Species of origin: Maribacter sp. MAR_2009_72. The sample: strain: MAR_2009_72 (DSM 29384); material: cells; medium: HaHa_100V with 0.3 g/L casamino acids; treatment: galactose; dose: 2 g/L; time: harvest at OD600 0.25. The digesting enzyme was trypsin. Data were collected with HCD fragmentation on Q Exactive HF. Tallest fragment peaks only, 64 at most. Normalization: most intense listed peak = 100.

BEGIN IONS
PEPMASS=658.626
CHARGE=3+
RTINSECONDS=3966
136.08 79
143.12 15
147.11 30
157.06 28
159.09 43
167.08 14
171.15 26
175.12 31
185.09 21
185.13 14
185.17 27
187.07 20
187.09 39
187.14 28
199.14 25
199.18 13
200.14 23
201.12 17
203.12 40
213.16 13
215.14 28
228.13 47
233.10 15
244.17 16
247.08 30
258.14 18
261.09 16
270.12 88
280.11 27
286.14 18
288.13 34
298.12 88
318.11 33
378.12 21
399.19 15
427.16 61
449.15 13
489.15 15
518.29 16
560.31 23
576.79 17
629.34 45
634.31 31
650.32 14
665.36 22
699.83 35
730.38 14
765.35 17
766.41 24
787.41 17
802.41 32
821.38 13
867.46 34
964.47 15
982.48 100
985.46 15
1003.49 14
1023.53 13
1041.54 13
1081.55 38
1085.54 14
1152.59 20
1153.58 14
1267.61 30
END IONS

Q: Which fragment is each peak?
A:
ion	m/z
y1	147.11
y4	518.29
y5	665.36
y6	766.41
y7	867.46
y8	982.48
y9	1081.55
y10	1152.59
y10++	576.79
y11	1267.61
y11++	634.31
y12++	699.83
y13++	765.35
y2-H2O	258.14
y8-H2O	964.47
b2-H2O	298.12
b3-H2O	427.16
a2	288.13
internal-DAV	286.14
internal-MDA	318.11
internal-MMD	378.12
internal-MMDA	449.15
imm. W	159.09

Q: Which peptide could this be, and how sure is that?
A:
1. EWEMMDAVDTTFNKEK - high

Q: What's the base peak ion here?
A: m/z 982.48 is y8: the last 8 residues (DTTFNKEK), charge 1+.

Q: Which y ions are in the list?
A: y1, y4, y5, y6, y7, y8, y9, y10, y11, y12 and y13.